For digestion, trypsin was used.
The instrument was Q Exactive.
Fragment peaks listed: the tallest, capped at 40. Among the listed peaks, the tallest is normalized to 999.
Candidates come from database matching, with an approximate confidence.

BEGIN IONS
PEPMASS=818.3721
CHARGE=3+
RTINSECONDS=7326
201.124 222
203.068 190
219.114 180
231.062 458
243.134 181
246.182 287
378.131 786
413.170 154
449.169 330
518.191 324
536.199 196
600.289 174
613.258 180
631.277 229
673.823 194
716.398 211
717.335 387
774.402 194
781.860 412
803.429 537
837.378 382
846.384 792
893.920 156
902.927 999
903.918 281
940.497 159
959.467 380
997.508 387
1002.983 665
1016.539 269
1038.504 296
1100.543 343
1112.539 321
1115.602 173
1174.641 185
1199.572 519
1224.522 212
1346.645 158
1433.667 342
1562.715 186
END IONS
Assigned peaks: 246.182 y2 +VK, 716.398 y7, 803.429 y8 +S, 940.497 y9 +H, 997.508 y10 +G, 1112.539 y11 +D, 1199.572 y12 +S, 600.289 y12++, 1346.645 y13 +F, 673.823 y13++, 1433.667 y14 +S, 717.335 y14++, 1562.715 y15 +E, 781.860 y15++, 846.384 y16++ +E, 902.927 y17++ +L, 959.467 y18++ +L, 1002.983 y19++ +S, 1038.504 y20++ +A, 231.062 b2 +DD, 378.131 b3 +F, 449.169 b4 +A, 536.199 b5 +S, 837.378 y16-H2O++, 893.920 y17-H2O++, 518.191 b5-H2O, 631.277 b6-H2O, 203.068 a2, 201.124 internal SL, 219.114 internal FA, 243.134 internal LE
Peptide call: DDFASLLEESFSDGHSGEGQVVK (99%)
Modifications: none
Precursor mass error: -3.5 ppm
Matched intensity: 85%
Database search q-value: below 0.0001